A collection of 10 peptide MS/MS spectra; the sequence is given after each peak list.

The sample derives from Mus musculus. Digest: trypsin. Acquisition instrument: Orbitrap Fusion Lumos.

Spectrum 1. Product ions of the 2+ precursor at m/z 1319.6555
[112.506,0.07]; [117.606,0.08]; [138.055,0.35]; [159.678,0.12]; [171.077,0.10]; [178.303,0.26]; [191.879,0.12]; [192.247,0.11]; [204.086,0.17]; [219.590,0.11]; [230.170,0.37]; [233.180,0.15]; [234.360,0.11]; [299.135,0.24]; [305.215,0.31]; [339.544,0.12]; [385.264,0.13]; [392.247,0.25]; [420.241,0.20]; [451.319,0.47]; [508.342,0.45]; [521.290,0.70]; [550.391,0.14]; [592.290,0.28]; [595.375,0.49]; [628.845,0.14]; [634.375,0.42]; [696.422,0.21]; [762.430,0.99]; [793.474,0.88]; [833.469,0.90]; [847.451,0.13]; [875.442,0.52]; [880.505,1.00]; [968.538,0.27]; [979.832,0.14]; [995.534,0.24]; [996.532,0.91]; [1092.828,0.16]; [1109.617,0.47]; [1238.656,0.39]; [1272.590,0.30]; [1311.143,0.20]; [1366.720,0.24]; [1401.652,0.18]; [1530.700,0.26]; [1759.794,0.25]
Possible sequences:
- [+304.2071]-SELQAYIEQC[+45.9877]QDSPTSGK[+304.2071]: highly likely, 90%
Protein match: Mucolipin-1 (Mcoln1, Q99J21)
Marked peaks:
305.215,whole tag
392.247,b1
451.319,y1
508.342,y2
521.290,b2
595.375,y3
634.375,b3
696.422,y4
762.430,b4
793.474,y5
833.469,b5
880.505,y6
968.538,a6
995.534,y7
996.532,b6
1109.617,b7
1238.656,b8
1272.590,y9
1311.143,parent-NH3++
1366.720,b9

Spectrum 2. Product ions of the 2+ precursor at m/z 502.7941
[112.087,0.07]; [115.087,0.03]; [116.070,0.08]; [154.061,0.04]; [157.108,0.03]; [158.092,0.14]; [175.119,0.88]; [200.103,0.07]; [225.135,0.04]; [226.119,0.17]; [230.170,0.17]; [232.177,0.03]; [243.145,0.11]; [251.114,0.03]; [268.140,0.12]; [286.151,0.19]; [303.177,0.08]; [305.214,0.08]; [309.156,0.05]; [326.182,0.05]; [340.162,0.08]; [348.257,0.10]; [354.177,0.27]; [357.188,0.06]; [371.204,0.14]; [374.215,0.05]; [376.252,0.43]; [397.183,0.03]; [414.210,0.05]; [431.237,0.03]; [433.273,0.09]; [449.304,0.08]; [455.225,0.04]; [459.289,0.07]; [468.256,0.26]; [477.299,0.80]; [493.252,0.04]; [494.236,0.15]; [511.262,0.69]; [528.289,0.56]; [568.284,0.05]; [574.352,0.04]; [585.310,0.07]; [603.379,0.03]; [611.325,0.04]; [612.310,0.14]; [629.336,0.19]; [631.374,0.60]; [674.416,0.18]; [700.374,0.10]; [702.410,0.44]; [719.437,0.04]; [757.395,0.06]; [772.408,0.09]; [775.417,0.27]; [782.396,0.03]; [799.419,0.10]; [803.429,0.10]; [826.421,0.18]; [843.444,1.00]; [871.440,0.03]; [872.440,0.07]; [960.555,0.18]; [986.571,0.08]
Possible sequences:
- [+304.2071]-ATPGAQR: almost certain, 99%
Monoisotopic mass: 1003.5735 Da; Intensity explained: 62%; Order not shown by the fragments: none
Marked peaks:
112.087,immonium R-NH3
157.108,y1-H2O
158.092,y1-NH3
175.119,y1
200.103,internal AQ
226.119,internal PGA
286.151,y2-NH3
303.177,y2
305.214,whole tag
348.257,a1
354.177,internal PGAQ
357.188,y3-NH3
374.215,y3
376.252,b1
414.210,y4-NH3
431.237,y4
449.304,a2
459.289,b2-H2O
477.299,b2
511.262,y5-NH3
528.289,y5
574.352,b3
603.379,a4
611.325,y6-H2O
612.310,y6-NH3
629.336,y6
631.374,b4
674.416,a5
702.410,b5

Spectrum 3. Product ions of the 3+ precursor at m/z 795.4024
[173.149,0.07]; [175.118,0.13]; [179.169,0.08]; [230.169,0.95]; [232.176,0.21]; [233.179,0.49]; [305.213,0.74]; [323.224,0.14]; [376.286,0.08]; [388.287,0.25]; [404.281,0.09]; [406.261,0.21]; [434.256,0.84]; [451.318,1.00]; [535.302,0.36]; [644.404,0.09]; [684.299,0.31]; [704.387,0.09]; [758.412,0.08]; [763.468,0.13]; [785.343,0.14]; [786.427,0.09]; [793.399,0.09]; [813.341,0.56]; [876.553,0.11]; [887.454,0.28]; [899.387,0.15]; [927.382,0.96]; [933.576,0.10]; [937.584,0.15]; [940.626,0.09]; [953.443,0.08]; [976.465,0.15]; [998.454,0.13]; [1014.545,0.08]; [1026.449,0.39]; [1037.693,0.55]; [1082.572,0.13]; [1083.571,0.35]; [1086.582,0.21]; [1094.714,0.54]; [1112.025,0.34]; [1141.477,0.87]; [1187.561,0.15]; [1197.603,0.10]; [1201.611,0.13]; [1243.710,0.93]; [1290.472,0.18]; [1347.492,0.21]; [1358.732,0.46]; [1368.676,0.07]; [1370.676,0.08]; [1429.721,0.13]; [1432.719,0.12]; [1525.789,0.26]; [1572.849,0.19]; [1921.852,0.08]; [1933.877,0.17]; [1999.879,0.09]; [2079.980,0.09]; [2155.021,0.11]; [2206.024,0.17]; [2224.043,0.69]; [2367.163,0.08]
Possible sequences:
- [+304.2071]-ETC[+45.9877]ENVDC[+45.9877]GPGK[+304.2071]K[+304.2071]: highly likely, 90%
Protein match: Follistatin (Fst, P47931)
Marked peaks:
305.213,whole tag
406.261,a1
434.256,b1
451.318,y1
535.302,b2
644.404,internal GPGK[+304.2071]
684.299,b3
785.343,a4
786.427,y9++
813.341,b4
899.387,a5
927.382,b5
998.454,a6
1026.449,b6
1037.693,y4
1094.714,y5
1141.477,b7
1243.710,y6
1290.472,b8
1347.492,b9
1358.732,y7
1933.877,b12

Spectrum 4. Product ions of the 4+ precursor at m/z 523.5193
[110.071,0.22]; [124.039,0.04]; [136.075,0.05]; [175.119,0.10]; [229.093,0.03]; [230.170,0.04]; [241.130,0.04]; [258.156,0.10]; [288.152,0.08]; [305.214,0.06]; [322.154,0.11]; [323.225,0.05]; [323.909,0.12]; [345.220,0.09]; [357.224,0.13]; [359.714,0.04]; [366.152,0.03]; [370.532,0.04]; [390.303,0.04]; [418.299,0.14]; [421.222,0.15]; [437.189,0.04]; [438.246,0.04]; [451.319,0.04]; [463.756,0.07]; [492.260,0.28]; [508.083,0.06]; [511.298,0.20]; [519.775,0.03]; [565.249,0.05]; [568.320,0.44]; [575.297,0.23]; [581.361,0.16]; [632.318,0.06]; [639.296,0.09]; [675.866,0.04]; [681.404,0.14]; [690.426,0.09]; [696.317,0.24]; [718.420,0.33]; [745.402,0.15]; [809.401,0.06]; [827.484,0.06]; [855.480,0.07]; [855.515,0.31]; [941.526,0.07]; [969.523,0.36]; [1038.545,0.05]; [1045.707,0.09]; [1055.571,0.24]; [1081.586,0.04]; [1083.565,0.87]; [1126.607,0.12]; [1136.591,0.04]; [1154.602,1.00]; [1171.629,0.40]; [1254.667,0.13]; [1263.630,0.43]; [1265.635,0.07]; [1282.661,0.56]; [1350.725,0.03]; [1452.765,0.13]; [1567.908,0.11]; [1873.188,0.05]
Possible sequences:
- [+304.2071]-LYHHNNAQLGM[+15.9949]AVM[+15.9949]R: almost certain, 99%
Monoisotopic mass: 2090.0474 Da; Intensity explained: 68%; Protein match: Histone-lysine N-methyltransferase Smyd1 (Smyd1, P97443); Order not shown by the fragments: none
Marked peaks:
110.071,immonium H
136.075,immonium Y
175.119,y1
229.093,internal NN
258.156,y2-CH4SO
305.214,whole tag
322.154,y2
357.224,y3-CH4SO
359.714,b3++
366.152,internal HNN
390.303,a1
418.299,b1
421.222,y3
437.189,internal HNNA
492.260,y4
575.297,y5-CH4SO
581.361,b2
632.318,y6-CH4SO
639.296,y5
690.426,a3
696.317,y6
718.420,b3
745.402,y7-CH4SO
809.401,y7
827.484,a4
855.480,b4
941.526,a5
969.523,b5
1055.571,a6
1083.565,b6
1126.607,a7
1136.591,b7-H2O
1154.602,b7
1254.667,a8
1265.635,b8-NH3
1282.661,b8
1452.765,b10

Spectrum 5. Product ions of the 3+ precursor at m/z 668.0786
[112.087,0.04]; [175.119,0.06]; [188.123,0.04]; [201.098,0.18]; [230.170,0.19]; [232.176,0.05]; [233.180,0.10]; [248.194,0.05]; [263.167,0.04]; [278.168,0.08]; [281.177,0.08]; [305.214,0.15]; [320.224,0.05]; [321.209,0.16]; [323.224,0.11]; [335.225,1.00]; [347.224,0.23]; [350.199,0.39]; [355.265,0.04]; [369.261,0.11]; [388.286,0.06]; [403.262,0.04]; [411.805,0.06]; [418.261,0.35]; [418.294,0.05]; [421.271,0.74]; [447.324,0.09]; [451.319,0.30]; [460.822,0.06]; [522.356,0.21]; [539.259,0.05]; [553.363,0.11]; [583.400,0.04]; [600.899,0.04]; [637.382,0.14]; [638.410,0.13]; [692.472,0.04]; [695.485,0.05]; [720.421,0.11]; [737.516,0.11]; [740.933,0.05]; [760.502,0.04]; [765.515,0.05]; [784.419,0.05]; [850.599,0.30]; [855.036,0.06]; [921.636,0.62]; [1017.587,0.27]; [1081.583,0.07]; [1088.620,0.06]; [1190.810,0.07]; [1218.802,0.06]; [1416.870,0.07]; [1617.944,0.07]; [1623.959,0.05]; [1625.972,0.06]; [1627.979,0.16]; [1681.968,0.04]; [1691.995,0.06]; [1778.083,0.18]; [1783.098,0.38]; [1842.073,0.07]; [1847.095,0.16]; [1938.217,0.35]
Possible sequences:
- [+304.2071]-K[+304.2071]LAPSLM[+15.9949]DAK[+304.2071]: almost certain, 99%
Monoisotopic mass: 2001.2114 Da; Intensity explained: 31%; Protein match: Glycine N-acyltransferase-like protein Keg1 (Keg1, Q9DCY0); Order not shown by the fragments: P4-S5
Marked peaks:
305.214,whole tag
369.261,b1++
451.319,y1
522.356,y2
553.363,b5++
600.899,b6-H2O++
637.382,y3
720.421,y4-CH4SO
737.516,b1
740.933,b8++
784.419,y4
850.599,b2
921.636,b3
1017.587,y7-CH4SO
1081.583,y7
1088.620,y8-CH4SO
1190.810,a6
1218.802,b6
1416.870,b8-CH4SO

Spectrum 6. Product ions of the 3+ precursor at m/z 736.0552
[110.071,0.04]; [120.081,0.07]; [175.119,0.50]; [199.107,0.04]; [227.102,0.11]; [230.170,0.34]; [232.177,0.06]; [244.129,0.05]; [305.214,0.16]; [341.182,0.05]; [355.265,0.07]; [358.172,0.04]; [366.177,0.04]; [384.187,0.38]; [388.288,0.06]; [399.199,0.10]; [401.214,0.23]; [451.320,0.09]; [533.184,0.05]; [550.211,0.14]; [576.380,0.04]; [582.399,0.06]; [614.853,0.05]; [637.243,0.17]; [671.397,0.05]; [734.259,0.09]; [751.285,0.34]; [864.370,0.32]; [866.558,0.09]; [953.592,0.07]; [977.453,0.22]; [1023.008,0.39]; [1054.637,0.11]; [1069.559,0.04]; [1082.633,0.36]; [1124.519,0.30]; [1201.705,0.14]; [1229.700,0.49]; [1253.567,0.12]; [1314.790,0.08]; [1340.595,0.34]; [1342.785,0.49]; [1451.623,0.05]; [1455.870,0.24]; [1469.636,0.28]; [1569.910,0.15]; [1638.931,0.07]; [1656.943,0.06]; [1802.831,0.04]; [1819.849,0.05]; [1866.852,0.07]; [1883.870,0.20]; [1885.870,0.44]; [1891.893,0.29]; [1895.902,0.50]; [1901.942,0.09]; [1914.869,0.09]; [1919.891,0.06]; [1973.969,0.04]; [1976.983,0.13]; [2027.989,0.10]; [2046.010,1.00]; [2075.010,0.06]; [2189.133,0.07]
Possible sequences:
- [+304.2071]-K[+304.2071]ESEFLLNSC[+45.9877]PER: highly likely, 90%
Protein match: IgG receptor FcRn large subunit p51 (Fcgrt, Q61559)
Marked peaks:
120.081,immonium F
175.119,y1
199.107,internal PE-CO
227.102,internal PE
305.214,whole tag
384.187,y3-NH3
401.214,y3
533.184,y4-NH3
550.211,y4
637.243,y5
734.259,y6-NH3
751.285,y6
864.370,y7
866.558,b2
953.592,b3
977.453,y8
1054.637,a4
1082.633,b4
1124.519,y9
1201.705,a5
1229.700,b5
1253.567,y10
1314.790,a6
1340.595,y11
1342.785,b6
1451.623,y12-H2O
1455.870,b7
1469.636,y12
1569.910,b8
1638.931,b9-H2O
1656.943,b9

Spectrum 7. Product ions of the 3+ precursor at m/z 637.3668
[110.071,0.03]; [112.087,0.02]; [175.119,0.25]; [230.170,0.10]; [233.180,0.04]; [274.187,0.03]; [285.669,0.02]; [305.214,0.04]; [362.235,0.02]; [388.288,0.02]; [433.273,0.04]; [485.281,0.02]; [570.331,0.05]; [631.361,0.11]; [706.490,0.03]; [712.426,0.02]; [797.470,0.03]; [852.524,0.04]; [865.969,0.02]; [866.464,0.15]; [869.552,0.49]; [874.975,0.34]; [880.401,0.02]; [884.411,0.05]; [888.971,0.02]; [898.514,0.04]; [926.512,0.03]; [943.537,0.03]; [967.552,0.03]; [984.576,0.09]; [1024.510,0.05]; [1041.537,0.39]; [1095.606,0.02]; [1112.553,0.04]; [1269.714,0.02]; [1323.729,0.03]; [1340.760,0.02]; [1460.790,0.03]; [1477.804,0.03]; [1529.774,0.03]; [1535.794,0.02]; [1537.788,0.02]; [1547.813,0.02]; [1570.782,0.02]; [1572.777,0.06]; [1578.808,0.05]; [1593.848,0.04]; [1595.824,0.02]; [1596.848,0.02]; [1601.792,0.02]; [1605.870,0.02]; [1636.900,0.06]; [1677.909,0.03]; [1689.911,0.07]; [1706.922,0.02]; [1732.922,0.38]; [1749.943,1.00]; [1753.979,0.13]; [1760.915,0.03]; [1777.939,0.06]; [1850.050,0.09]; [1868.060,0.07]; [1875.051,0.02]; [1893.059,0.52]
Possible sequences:
- [+304.2071]-GAHAREDYK[+304.2071]VR: almost certain, 99%
Monoisotopic mass: 1909.0779 Da; Intensity explained: 35%; Protein match: Succinate dehydrogenase [ubiquinone] flavoprotein subunit, mitochondrial (Sdha, Q8K2B3); Order not shown by the fragments: none
Marked peaks:
110.071,immonium H
112.087,immonium R-NH3
175.119,y1
274.187,y2
285.669,b3++
305.214,whole tag
362.235,b1
433.273,b2
570.331,b3
631.361,parent-H2O+++
706.490,y3
797.470,b5
852.524,y4-NH3
869.552,y4
898.514,a6
926.512,b6
967.552,y5-NH3
984.576,y5
1024.510,b7-NH3
1041.537,b7
1095.606,y6-H2O
1269.714,y7
1323.729,y8-NH3
1340.760,y8
1460.790,y9-NH3
1636.900,b9

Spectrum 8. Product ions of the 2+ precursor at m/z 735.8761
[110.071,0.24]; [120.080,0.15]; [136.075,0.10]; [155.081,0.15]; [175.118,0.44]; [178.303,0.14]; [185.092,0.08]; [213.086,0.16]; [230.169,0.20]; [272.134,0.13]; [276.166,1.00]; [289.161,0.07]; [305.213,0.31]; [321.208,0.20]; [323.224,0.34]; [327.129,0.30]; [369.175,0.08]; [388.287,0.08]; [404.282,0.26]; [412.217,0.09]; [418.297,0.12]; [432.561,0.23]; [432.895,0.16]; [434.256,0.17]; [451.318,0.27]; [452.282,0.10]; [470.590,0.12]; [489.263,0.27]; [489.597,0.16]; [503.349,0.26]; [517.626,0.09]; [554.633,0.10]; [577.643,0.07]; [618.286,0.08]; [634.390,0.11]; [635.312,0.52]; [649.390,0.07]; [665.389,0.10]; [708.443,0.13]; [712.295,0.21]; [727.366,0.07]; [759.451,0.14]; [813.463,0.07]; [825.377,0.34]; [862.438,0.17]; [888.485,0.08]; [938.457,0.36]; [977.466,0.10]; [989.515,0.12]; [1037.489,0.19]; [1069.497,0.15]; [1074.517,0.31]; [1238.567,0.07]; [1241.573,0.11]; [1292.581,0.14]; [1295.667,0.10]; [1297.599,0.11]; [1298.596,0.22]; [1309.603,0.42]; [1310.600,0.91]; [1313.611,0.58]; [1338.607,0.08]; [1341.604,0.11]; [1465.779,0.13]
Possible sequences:
- [+304.2071]-EC[+45.9877]ELLMLNR: highly likely, 90%
Protein match: Zinc finger ZZ-type and EF-hand domain-containing protein 1 (Zzef1, Q5SSH7)
Marked peaks:
175.118,y1
272.134,y2-NH3
289.161,y2
305.213,whole tag
434.256,b1
712.295,b3
727.366,parent-NH3++
759.451,y6
825.377,b4
888.485,y7
938.457,b5
1037.489,y8
1069.497,b6

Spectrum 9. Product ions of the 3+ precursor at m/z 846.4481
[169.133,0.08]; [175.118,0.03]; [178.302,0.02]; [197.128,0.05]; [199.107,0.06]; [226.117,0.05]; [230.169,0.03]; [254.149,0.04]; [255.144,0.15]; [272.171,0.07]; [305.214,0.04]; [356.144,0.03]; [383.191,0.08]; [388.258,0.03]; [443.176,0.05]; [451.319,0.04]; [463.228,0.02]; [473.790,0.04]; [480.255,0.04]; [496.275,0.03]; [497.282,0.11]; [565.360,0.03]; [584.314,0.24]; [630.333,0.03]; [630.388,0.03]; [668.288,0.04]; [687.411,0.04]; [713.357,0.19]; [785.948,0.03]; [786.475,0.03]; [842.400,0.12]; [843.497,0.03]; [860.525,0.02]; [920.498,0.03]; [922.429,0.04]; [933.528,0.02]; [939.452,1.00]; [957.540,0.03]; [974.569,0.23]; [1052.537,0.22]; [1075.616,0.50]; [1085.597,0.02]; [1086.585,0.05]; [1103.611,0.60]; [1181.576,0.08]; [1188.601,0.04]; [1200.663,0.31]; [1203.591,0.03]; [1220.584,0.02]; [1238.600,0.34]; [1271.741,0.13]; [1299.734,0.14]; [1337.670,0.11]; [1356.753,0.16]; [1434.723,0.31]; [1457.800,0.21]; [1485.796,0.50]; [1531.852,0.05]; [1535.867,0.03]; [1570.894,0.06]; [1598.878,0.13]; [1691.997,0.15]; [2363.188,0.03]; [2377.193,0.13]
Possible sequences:
- [+304.2071]-RSVGVGNEPVGELPEESPQPR: almost certain, 99%
Monoisotopic mass: 2536.3206 Da; Intensity explained: 89%; Order not shown by the fragments: R1-G6, P18-Q19
Marked peaks:
169.133,internal PV-CO
175.118,y1
197.128,internal PV
226.117,internal PQ
254.149,internal PVG
255.144,y2-NH3
272.171,y2
305.214,whole tag
356.144,internal PEE
383.191,internal EPVG
443.176,internal PEES
480.255,y4-NH3
496.275,internal PVGEL
497.282,y4
584.314,y5
630.388,b3-NH3
668.288,internal PEESPQ
687.411,b4-NH3
713.357,y6
786.475,b5-NH3
842.400,y7
843.497,b6-NH3
860.525,b6
922.429,y8-NH3
939.452,y8
957.540,b7-NH3
974.569,b7
1052.537,y9
1075.616,a8
1085.597,b8-H2O
1086.585,b8-NH3
1103.611,b8
1181.576,y10
1200.663,b9
1220.584,y11-H2O
1238.600,y11
1271.741,a10
1299.734,b10
1337.670,y12
1356.753,b11
1434.723,y13
1457.800,a12
1485.796,b12
1570.894,a13
1598.878,b13

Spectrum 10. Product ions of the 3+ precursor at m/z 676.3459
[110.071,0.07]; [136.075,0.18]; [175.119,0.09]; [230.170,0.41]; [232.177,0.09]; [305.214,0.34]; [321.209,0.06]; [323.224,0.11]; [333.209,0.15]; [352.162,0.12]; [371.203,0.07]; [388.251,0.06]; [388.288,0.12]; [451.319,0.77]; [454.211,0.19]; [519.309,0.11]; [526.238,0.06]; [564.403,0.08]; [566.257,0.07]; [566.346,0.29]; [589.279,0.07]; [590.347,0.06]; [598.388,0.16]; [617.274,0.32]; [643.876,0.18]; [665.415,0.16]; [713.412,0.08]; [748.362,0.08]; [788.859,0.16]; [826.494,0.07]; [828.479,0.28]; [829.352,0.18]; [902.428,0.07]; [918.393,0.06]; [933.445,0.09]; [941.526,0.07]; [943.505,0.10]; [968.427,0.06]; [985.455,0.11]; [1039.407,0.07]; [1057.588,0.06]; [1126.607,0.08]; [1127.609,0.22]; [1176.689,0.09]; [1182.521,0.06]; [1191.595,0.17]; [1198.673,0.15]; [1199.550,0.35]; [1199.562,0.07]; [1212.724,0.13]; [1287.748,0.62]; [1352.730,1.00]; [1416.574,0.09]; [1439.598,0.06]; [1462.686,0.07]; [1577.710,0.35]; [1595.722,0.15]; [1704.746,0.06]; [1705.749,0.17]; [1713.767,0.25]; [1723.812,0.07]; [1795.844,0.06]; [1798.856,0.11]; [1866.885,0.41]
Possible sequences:
- [+304.2071]-C[+45.9877]YPDRVDYVDK[+304.2071]: highly likely, 90%
Protein match: Vacuolar protein sorting-associated protein 35 (Vps35, Q9EQH3)
Marked peaks:
136.075,immonium Y
305.214,whole tag
333.209,y3++
371.203,internal DRV
451.319,y1
454.211,b1
566.346,y2
589.279,a2
617.274,b2
665.415,y3
788.859,b10++
828.479,y4
829.352,b4
943.505,y5
968.427,b5-NH3
985.455,b5
1182.521,b7-NH3
1198.673,y7
1199.550,b7